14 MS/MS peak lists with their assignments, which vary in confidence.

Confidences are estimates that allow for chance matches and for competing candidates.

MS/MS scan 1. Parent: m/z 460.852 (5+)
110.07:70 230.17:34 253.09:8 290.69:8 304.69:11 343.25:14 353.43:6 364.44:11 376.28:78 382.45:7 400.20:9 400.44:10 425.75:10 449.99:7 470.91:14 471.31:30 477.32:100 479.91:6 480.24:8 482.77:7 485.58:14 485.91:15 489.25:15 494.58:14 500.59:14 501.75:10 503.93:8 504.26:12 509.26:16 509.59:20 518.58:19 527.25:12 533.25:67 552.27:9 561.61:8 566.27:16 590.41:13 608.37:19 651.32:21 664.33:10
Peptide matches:
1) [TMT6plex]-LQHLENELTHDIITK[TMT6plex] plus a calcium ion in place of two protons (+37.947 Da), site not determined, probability 0.90
Organism: Homo sapiens
Explained peaks: 376.28 = y(1)+; 477.32 = y(2)+; 590.41 = y(3)+; 343.25 = b(1)+; 471.31 = b(2)+; 608.37 = b(3)+; 304.69 = b(3)++; 425.75 = b(5)++; 482.77 = b(6)++; 566.27 = b(7)++; 533.25 = b(11)+++; 664.33 = b(9)-H2O++; 253.09 = internal HD; 110.07 = imm. H; 230.17 = cleaved tag

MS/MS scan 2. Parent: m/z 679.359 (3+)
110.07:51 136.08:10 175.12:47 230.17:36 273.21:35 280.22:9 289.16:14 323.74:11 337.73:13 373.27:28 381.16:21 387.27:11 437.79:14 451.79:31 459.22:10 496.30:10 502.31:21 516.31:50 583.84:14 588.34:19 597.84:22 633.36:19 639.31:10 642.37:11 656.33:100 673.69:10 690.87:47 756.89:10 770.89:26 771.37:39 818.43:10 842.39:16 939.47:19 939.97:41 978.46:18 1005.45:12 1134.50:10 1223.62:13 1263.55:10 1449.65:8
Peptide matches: unidentified

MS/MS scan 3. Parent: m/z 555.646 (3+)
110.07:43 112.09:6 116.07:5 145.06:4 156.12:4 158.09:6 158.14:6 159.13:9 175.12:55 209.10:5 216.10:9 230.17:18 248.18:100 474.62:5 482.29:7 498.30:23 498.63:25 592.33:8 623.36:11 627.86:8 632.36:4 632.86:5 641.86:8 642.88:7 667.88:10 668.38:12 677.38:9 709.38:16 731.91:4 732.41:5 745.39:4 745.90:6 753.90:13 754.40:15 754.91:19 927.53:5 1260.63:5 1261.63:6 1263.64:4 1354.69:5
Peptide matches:
1) [TMT6plex]-D[Carbamidomethyl]AHK[TMT6plex]SEVAHR, probability 0.40
2) [TMT6plex]-DAH[Carbamidomethyl]K[TMT6plex]SEVAHR, probability 0.15
3) [TMT6plex]-DAHK[TMT6plex]SE[Carbamidomethyl]VAHR, probability 0.05
The peaks do not settle the modification site.
Explained peaks, assuming the first: 175.12 = y(1)+; 482.29 = y(4)+; 632.36 = y(9)++; 592.33 = b(6)++; 641.86 = b(7)++; 677.38 = b(8)++; 745.90 = b(9)++; 158.09 = y(1)-NH3+; 623.36 = y(9)-H2O++; 632.86 = b(7)-H2O++; 668.38 = b(8)-H2O++; 110.07 = imm. H; 112.09 = imm. R-NH3; 230.17 = cleaved tag

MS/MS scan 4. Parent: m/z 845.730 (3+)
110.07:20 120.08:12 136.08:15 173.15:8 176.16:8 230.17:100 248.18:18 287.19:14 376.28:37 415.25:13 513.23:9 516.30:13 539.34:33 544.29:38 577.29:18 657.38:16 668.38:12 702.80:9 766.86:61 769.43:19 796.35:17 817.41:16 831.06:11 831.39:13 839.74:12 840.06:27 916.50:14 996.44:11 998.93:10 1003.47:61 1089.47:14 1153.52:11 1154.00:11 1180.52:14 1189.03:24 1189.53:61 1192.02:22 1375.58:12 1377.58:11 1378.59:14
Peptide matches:
1) [TMT6plex]-GQELC[Carbamidomethyl]ADYSENTFTEYK[TMT6plex] plus a sodium ion in place of a proton (+21.982 Da), site not determined, probability 0.90
Explained peaks: 376.28 = y(1)+; 539.34 = y(2)+; 668.38 = y(3)+; 769.43 = y(4)+; 916.50 = y(5)+; 766.86 = y(10)++; 996.44 = y(14)++; 287.19 = b(1)+; 415.25 = b(2)+; 544.29 = b(3)+; 657.38 = b(4)+; 817.41 = b(5)+; 1003.47 = b(7)+; 516.30 = a(3)+; 840.06 = precursor-NH3+++; 120.08 = imm. F; 136.08 = imm. Y; 230.17 = cleaved tag

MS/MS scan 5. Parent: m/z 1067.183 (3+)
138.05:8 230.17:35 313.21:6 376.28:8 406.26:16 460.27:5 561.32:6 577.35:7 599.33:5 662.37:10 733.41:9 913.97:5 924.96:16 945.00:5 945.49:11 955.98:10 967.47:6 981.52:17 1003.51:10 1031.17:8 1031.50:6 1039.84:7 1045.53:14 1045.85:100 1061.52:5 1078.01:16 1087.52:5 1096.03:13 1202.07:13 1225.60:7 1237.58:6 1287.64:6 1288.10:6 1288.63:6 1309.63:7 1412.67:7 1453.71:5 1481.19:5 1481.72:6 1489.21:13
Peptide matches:
1) [TMT6plex]-M[Oxidation]FTTAPDQVDK[TMT6plex]EDEDFQESNK[TMT6plex] and a sodium ion in place of a proton (+21.982 Da), position not fixed by the fragments, probability 0.40
Explained peaks: 376.28 = y(1)+; 577.35 = y(3)+; 981.52 = y(6)+; 924.96 = y(11)++; 1096.03 = y(14)++; 1202.07 = y(16)++; 1237.58 = y(17)++; 1288.10 = y(18)++; 1087.52 = y(14)-NH3++; 460.27 = b(2)-CH4SO+; 561.32 = b(3)-CH4SO+; 662.37 = b(4)-CH4SO+; 733.41 = b(5)-CH4SO+; 945.49 = b(7)-CH4SO+; 1287.64 = b(10)-CH4SO+; 1045.85 = precursor-CH4SO+++; 1061.52 = precursor-NH3+++; 230.17 = cleaved tag; 1288.63 = b(10)-CH4SO+ iso1

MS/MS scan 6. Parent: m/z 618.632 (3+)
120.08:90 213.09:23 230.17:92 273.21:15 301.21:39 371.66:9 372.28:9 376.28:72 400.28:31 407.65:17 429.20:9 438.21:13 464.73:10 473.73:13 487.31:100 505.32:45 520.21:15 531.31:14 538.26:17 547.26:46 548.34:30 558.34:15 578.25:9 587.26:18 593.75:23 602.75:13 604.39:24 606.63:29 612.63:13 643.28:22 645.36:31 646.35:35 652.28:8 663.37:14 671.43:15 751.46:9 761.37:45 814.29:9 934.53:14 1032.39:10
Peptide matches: no peptide assigned

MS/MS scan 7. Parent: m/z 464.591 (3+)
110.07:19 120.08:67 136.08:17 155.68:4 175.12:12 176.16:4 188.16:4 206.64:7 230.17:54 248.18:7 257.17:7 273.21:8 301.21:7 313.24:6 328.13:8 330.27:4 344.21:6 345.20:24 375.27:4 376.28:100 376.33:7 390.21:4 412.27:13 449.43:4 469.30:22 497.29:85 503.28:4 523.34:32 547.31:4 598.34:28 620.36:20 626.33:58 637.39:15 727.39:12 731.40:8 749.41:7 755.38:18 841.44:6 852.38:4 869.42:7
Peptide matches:
1) [TMT6plex]-DLGE[Dehydrated]ENFK[TMT6plex], probability 0.25
2) [TMT6plex]-D[Dehydrated]LGEENFK[TMT6plex], probability 0.20
The peaks do not settle the modification site.
Explained peaks, assuming the first: 376.28 = y(1)+; 523.34 = y(2)+; 637.39 = y(3)+; 345.20 = b(1)+; 626.33 = b(4)+; 755.38 = b(5)+; 869.42 = b(6)+; 620.36 = y(3)-NH3+; 749.41 = y(4)-NH3+; 497.29 = b(3)-H2O+; 852.38 = b(6)-NH3+; 598.34 = a(4)+; 727.39 = a(5)+; 120.08 = imm. F; 230.17 = cleaved tag

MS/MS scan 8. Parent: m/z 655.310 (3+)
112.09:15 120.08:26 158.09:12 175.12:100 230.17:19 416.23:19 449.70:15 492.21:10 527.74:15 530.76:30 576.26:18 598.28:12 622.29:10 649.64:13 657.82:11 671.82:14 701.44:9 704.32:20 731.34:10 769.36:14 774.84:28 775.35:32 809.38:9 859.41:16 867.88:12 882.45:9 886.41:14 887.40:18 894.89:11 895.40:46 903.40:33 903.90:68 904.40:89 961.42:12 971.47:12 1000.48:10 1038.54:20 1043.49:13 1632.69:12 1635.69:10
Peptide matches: unknown

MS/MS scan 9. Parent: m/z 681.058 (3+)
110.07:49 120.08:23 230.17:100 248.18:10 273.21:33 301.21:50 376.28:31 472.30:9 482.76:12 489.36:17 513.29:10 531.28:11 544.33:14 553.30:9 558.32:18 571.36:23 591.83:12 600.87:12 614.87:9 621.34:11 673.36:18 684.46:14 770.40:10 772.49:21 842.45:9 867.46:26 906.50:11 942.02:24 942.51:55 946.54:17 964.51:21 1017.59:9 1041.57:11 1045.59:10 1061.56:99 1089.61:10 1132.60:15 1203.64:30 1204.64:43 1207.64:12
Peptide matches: unassigned

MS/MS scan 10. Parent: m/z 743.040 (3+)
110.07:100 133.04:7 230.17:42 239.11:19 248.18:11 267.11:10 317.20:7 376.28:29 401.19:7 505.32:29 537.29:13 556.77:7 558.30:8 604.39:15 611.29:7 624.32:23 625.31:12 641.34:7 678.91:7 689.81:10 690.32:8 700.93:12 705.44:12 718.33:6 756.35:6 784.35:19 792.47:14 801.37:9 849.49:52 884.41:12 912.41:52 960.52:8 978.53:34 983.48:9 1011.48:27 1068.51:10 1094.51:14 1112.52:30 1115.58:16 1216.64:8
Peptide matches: no reliable match

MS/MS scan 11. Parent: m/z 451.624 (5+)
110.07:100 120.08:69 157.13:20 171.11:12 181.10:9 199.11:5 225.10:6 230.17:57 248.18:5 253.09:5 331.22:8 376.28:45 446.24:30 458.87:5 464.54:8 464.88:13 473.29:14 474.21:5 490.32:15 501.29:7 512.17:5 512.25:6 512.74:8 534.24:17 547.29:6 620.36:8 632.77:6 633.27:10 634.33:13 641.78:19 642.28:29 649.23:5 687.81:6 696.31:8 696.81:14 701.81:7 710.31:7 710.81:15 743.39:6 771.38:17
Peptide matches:
1) [TMT6plex]-TDTSHH[Oxidation]DQDHPTFNK[TMT6plex], probability 0.60
Explained peaks: 376.28 = y(1)+; 490.32 = y(2)+; 331.22 = b(1)+; 446.24 = b(2)+; 547.29 = b(3)+; 634.33 = b(4)+; 771.38 = b(5)+; 641.78 = b(9)++; 710.31 = b(10)++; 473.29 = y(2)-NH3+; 620.36 = y(3)-NH3+; 632.77 = b(9)-H2O++; 743.39 = a(5)+; 171.11 = internal PT-CO; 181.10 = internal PT-H2O; 199.11 = internal PT; 225.10 = internal SH; 253.09 = internal DH; 512.17 = internal H[Oxidation]DQD; 110.07 = imm. H; 120.08 = imm. F; 230.17 = cleaved tag; 633.27 = b(9)-H2O++ iso1; 642.28 = b(9)++ iso1

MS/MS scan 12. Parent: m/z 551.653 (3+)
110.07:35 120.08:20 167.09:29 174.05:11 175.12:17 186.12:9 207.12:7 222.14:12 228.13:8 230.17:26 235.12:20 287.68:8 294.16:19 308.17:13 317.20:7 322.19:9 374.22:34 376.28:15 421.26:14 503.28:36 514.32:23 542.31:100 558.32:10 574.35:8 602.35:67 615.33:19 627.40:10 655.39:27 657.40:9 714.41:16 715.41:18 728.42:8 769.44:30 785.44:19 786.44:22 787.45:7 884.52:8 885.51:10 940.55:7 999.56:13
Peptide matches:
1) [TMT6plex]-GSPAINVAVH[Carbamidomethyl]VFR, probability 0.90
Theoretical neutral mass: 1651.9361 Da
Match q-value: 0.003
Organism: Homo sapiens
Order taken from the database: G1-S2, P3-A4
Explained peaks: 175.12 = y(1)+; 322.19 = y(2)+; 421.26 = y(3)+; 615.33 = y(4)+; 308.17 = y(4)++; 714.41 = y(5)+; 785.44 = y(6)+; 884.52 = y(7)+; 374.22 = b(2)+; 542.31 = b(4)+; 655.39 = b(5)+; 769.44 = b(6)+; 514.32 = a(4)+; 627.40 = a(5)+; 228.13 = internal IN; 294.16 = internal VH[Carbamidomethyl]; 110.07 = imm. H; 120.08 = imm. F; 230.17 = cleaved tag

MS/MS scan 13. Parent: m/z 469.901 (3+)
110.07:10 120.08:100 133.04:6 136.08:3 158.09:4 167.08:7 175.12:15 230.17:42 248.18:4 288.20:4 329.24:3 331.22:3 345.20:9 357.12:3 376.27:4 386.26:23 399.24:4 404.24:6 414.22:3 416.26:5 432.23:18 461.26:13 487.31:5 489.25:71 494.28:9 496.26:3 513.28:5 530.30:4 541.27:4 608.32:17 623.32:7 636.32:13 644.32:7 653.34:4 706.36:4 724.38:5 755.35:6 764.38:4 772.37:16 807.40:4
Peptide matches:
1) [TMT6plex]-DSGFQMN[Ammonia-loss]QLR, probability 0.65
2) [TMT6plex]-DSGFQ[Ammonia-loss]MNQLR, probability 0.05
The peaks do not settle the modification site.
Explained peaks, assuming the first: 175.12 = y(1)+; 288.20 = y(2)+; 416.26 = y(3)+; 513.28 = y(4)+; 644.32 = y(5)+; 772.37 = y(6)+; 345.20 = b(1)+; 432.23 = b(2)+; 489.25 = b(3)+; 636.32 = b(4)+; 764.38 = b(5)+; 158.09 = y(1)-NH3+; 399.24 = y(3)-NH3+; 755.35 = y(6)-NH3+; 414.22 = b(2)-H2O+; 404.24 = a(2)+; 461.26 = a(3)+; 608.32 = a(4)+; 357.12 = internal QMN[Ammonia-loss]; 120.08 = imm. F; 230.17 = cleaved tag

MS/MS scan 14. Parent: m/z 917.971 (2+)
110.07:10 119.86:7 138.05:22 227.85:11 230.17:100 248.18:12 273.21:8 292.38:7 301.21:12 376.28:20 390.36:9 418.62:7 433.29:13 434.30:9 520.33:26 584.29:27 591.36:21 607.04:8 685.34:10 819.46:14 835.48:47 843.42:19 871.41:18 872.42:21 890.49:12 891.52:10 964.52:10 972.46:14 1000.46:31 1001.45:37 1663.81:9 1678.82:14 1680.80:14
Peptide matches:
1) [TMT6plex]-AAD[Dehydrated]DTWEPFASGK[TMT6plex], probability 0.45
2) [TMT6plex]-AADD[Dehydrated]TWEPFASGK[TMT6plex], probability 0.45
The peaks do not settle the modification site.
Organism: Homo sapiens
Explained peaks, assuming the first: 376.28 = y(1)+; 433.29 = y(2)+; 520.33 = y(3)+; 591.36 = y(4)+; 835.48 = y(6)+; 964.52 = y(7)+; 301.21 = b(1)+; 584.29 = b(4)+; 685.34 = b(5)+; 871.41 = b(6)+; 1000.46 = b(7)+; 273.21 = a(1)+; 843.42 = a(6)+; 972.46 = a(7)+; 230.17 = cleaved tag

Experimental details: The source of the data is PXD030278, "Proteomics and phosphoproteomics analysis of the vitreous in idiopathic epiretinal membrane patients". The analysed material came from Homo sapiens. Sample conditions: material: vitreous humor. For digestion, trypsin was used. Data were collected with HCD fragmentation on Orbitrap Exploris 480.